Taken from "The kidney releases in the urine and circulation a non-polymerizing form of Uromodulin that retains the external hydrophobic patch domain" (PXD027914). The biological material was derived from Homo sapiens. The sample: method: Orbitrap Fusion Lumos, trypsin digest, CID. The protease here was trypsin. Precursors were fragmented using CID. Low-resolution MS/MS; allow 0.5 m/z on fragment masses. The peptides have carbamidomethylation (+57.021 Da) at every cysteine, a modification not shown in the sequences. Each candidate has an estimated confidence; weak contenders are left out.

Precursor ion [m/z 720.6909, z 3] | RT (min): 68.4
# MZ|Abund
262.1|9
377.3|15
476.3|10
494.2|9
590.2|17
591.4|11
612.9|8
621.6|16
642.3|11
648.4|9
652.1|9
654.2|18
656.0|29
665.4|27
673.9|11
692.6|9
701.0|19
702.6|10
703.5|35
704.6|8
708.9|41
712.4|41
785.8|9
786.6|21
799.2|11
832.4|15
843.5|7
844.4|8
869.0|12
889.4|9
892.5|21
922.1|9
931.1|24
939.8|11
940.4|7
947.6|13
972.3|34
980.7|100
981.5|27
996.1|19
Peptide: TVVTYHIPQN[Deamidated]SSLENVDSR (confidence 65%); or TVVTYHIPQ[Deamidated]NSSLENVDSR (confidence 30%)
The peaks do not settle the modification site.
Protein: ICOS ligand (ICOSLG, O75144); Organism: Homo sapiens
Interpreted peaks under the best match: [(980.7, "y17 2+"), (712.4, "b13-H2O 2+"), (656.0, "b12-H2O 2+"), (931.1, "y16 2+"), (892.5, "b16 2+"), (654.2, "y17 3+"), (590.2, "y5"), (621.6, "b11 2+"), (832.4, "y7"), (377.3, "y3"), (673.9, "y12 2+"), (799.2, "y14 2+"), (476.3, "y4"), (262.1, "y2"), (785.8, "b14 2+"), (922.1, "y16-H2O 2+")]